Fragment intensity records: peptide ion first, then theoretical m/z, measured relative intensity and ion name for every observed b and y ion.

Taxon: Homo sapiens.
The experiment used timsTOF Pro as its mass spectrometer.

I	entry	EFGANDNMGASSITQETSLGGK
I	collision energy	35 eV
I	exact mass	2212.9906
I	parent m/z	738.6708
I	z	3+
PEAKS
461.272 (796) <y5>
562.320 (610) <y6>
604.312 (822) <y12^2+>
691.362 (964) <y7>
748.290 (681) <b7>
819.421 (973) <y8>
920.468 (999) <y9>
1033.552 (760) <y10>
1120.584 (460) <y11>
END

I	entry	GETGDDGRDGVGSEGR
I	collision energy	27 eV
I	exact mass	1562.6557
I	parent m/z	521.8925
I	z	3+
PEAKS
232.140 (62) <y2>
253.122 (49) <y5^2+>
288.119 (51) <b3>
302.656 (53) <y6^2+>
345.140 (41) <b4>
361.183 (49) <y3>
388.680 (61) <y8^2+>
394.662 (76) <b8^2+>
448.215 (66) <y4>
460.167 (24) <b5>
495.242 (88) <y10^2+>
505.237 (316) <y5>
530.221 (35) <b11^2+>
552.755 (443) <y11^2+>
575.194 (36) <b6>
602.247 (25) <b13^2+>
604.305 (42) <y6>
610.269 (243) <y12^2+>
638.779 (854) <y13^2+>
661.326 (176) <y7>
689.303 (999) <y14^2+>
695.279 (26) <b15^2+>
753.824 (47) <y15^2+>
776.353 (129) <y8>
788.317 (25) <b8>
903.344 (33) <b9>
960.365 (55) <b10>
1059.434 (34) <b11>
1116.455 (25) <b12>
1203.487 (29) <b13>
1219.530 (12) <y12>
1332.530 (22) <b14>
END

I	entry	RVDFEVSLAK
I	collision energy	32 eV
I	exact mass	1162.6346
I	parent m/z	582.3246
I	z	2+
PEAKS
371.204 (382) <b3>
418.266 (155) <y4>
517.334 (351) <y5>
518.272 (364) <b4>
647.315 (231) <b5>
746.383 (315) <b6>
793.445 (235) <y7>
833.415 (928) <b7>
908.472 (186) <y8>
946.499 (364) <b8>
1007.541 (333) <y9>
1017.536 (999) <b9>
END

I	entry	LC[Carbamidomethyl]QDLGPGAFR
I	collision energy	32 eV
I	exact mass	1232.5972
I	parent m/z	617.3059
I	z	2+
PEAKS
274.122 (389) <b2>
402.181 (413) <b3>
450.246 (598) <y4>
517.208 (843) <b4>
547.299 (485) <y5>
604.320 (999) <y6>
630.292 (203) <b5>
717.404 (251) <y7>
832.431 (455) <y8>
960.490 (371) <y9>
1120.520 (359) <y10>
END

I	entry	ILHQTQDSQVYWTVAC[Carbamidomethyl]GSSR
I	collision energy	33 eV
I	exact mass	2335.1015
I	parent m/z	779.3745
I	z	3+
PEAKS
566.235 (267) <y5>
575.796 (999) <b10^2+>
736.341 (412) <y7>
836.426 (762) <b7>
837.388 (595) <y8>
1023.468 (671) <y9>
1186.531 (450) <y10>
1313.648 (442) <b11>
END

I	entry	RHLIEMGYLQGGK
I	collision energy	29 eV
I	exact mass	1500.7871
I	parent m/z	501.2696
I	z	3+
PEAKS
294.167 (406) <b2>
333.184 (474) <y6^2+>
407.251 (384) <b3>
500.755 (390) <b8^2+>
502.298 (694) <y5>
520.335 (999) <b4>
548.279 (372) <y10^2+>
649.378 (508) <b5>
665.362 (119) <y6>
722.383 (384) <y7>
780.419 (412) <b6>
837.440 (412) <b7>
853.424 (181) <y8>
982.466 (457) <y9>
1000.503 (367) <b8>
END

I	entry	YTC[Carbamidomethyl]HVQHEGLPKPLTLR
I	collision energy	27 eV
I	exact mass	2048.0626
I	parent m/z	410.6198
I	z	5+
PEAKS
288.203 (723) <y2>
389.251 (927) <y3>
395.171 (802) <b6^2+>
502.335 (795) <y4>
528.222 (697) <b8^2+>
556.733 (618) <b9^2+>
562.345 (552) <y10^2+>
599.388 (999) <y5>
661.276 (440) <b5>
727.482 (539) <y6>
789.335 (440) <b6>
824.535 (447) <y7>
881.441 (72) <b15^2+>
994.641 (131) <y9>
1123.683 (670) <y10>
END

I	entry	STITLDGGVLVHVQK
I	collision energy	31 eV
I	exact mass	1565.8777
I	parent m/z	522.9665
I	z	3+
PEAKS
362.229 (999) <y6^2+>
374.240 (460) <y3>
511.299 (420) <y4>
582.840 (465) <y11^2+>
610.367 (519) <y5>
633.364 (634) <y12^2+>
723.451 (649) <y6>
822.520 (420) <y7>
936.562 (290) <y9>
1051.589 (305) <y10>
1164.674 (110) <y11>
1265.721 (265) <y12>
END

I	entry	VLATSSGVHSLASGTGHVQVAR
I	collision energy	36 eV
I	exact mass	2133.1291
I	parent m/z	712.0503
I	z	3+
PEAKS
213.160 (291) <b2>
284.197 (350) <b3>
345.224 (206) <y3>
385.245 (229) <b4>
434.243 (319) <y8^2+>
572.352 (455) <y5>
598.331 (74) <y12^2+>
709.410 (358) <y6>
710.376 (303) <y14^2+>
713.370 (420) <b16^2+>
766.432 (245) <y7>
788.421 (443) <y16^2+>
831.937 (361) <y17^2+>
852.457 (431) <b9>
867.480 (264) <y8>
875.453 (249) <y18^2+>
895.463 (225) <b19^2+>
924.501 (101) <y9>
925.977 (575) <y19^2+>
961.496 (999) <y20^2+>
1011.533 (373) <y10>
1018.038 (334) <y21^2+>
1082.570 (291) <y11>
1282.686 (214) <y13>
END

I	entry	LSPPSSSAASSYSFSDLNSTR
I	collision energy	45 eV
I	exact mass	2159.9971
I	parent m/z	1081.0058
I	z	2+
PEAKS
363.199 (999) <y3>
590.326 (324) <y5>
798.399 (500) <b9>
885.431 (938) <b10>
972.463 (929) <b11>
1026.485 (280) <y9>
END

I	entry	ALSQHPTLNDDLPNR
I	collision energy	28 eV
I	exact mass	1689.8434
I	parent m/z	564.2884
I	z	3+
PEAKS
365.180 (621) <y6^2+>
386.215 (547) <y3>
400.219 (661) <b4>
499.299 (695) <y4>
537.278 (648) <b5>
539.270 (999) <b10^2+>
577.794 (594) <y10^2+>
614.326 (533) <y5>
646.323 (628) <y11^2+>
729.353 (533) <y6>
735.378 (851) <b7>
753.868 (520) <y13^2+>
810.410 (803) <y14^2+>
843.396 (817) <y7>
848.462 (412) <b8>
956.480 (641) <y8>
962.505 (439) <b9>
1057.527 (533) <y9>
1154.580 (344) <y10>
1192.559 (371) <b11>
1291.639 (344) <y11>
1305.643 (533) <b12>
END

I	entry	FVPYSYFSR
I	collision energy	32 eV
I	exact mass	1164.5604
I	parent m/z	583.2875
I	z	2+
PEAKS
247.144 (522) <b2>
572.283 (492) <y4>
594.292 (999) <b5>
659.315 (802) <y5>
757.356 (325) <b6>
822.378 (356) <y6>
919.431 (628) <y7>
END

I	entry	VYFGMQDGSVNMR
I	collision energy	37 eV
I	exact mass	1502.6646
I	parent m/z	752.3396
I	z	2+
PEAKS
263.139 (183) <b2>
410.207 (284) <b3>
420.202 (170) <y3>
467.229 (175) <b4>
663.324 (229) <y6>
778.351 (444) <y7>
841.355 (227) <b7>
906.410 (999) <y8>
1037.450 (59) <y9>
1094.472 (350) <y10>
1241.540 (303) <y11>
END

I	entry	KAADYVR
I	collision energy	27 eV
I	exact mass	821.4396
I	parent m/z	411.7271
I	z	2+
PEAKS
437.251 (717) <y3>
549.267 (717) <b5>
552.278 (959) <y4>
623.315 (726) <y5>
694.352 (999) <y6>
END